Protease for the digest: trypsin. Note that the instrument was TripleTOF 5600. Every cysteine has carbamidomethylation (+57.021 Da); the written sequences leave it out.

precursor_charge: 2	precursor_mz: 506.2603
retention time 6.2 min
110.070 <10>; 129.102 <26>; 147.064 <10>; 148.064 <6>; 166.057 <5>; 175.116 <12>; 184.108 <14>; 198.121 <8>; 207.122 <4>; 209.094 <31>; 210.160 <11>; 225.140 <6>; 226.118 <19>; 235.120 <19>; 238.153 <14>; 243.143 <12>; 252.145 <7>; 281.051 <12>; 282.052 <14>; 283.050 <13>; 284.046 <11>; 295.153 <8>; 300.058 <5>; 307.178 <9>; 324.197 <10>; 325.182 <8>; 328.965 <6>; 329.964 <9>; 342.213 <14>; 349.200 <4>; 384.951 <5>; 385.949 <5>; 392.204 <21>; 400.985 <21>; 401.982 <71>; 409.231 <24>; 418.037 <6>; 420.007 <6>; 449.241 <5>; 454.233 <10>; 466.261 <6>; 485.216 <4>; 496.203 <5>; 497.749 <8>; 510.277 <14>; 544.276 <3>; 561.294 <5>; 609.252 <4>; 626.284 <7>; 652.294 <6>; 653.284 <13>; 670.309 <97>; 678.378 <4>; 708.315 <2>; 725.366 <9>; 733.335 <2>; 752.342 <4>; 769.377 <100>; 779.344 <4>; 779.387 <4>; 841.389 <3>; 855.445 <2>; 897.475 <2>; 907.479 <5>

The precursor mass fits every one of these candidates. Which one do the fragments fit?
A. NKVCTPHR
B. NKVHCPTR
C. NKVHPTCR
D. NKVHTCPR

Option A, NKVCTPHR.

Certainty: very strong
Labelled peaks: 110.070 is immonium H | 175.116 is y1+ | 226.118 is b2-NH3+ | 235.120 is internal PH | 243.143 is b2+ | 295.153 is y2-NH3+ | 324.197 is b3-H2O+ | 325.182 is b3-NH3+ | 342.213 is b3+ | 392.204 is y3-NH3+ | 409.231 is y3+ | 449.241 is y7++ | 485.216 is b4-NH3+ | 497.749 is precursor-NH3++ | 510.277 is y4+ | 652.294 is y5-H2O+ | 653.284 is y5-NH3+ | 670.309 is y5+ | 752.342 is y6-NH3+ | 769.377 is y6+ | 897.475 is y7+